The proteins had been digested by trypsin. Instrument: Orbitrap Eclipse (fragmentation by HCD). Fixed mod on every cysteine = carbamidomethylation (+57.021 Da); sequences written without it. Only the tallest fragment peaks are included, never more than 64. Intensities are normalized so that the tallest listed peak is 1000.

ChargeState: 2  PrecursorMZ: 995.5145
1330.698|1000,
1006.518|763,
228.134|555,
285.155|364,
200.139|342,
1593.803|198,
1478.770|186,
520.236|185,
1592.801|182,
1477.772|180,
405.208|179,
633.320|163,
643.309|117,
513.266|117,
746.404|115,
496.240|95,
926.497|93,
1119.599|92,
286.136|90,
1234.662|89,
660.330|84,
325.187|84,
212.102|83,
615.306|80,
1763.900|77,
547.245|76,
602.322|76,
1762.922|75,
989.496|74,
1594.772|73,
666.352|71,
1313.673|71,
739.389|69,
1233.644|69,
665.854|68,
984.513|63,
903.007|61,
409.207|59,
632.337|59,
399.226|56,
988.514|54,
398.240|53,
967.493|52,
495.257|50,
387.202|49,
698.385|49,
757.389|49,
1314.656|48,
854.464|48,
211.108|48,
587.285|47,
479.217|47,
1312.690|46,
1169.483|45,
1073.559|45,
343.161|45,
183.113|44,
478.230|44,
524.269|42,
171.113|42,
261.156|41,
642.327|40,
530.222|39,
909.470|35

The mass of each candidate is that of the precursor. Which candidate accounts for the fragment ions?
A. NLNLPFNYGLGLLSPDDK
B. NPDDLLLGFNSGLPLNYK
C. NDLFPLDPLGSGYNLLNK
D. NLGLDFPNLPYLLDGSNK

Selected: D, NLGLDFPNLPYLLDGSNK.

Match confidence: confident
Assigned peaks:
y(2) 261.156
y(4) 405.208
y(5) 520.236
y(6) 633.320
y(7) 746.404
y(8) 909.470
y(9) 1006.518
y(10) 1119.599
y(11) 1233.644
y(12) 1330.698
y(12)(2+) 665.854
y(13) 1477.772
y(13)(2+) 739.389
y(14) 1592.801
b(2) 228.134
b(3) 285.155
b(4) 398.240
b(5) 513.266
b(6) 660.330
b(7) 757.389
b(9) 984.513
y(4)-H2O 387.202
y(6)-H2O 615.306
y(9)-H2O 988.514
y(9)-NH3 989.496
y(12)-H2O 1312.690
y(12)-NH3 1313.673
b(2)-NH3 211.108
b(5)-H2O 495.257
b(5)-NH3 496.240
b(6)-H2O 642.327
b(6)-NH3 643.309
b(9)-NH3 967.493
a(2) 200.139
a(6) 632.337
internal-LG 171.113
internal-PN 212.102
internal-PNL 325.187
internal-LGLD 399.226
internal-PYLLD 602.322
internal-PNLPYL 698.385
y(12)(2+) isotope 666.352
y(13) isotope 1478.770
y(14) isotope 1593.803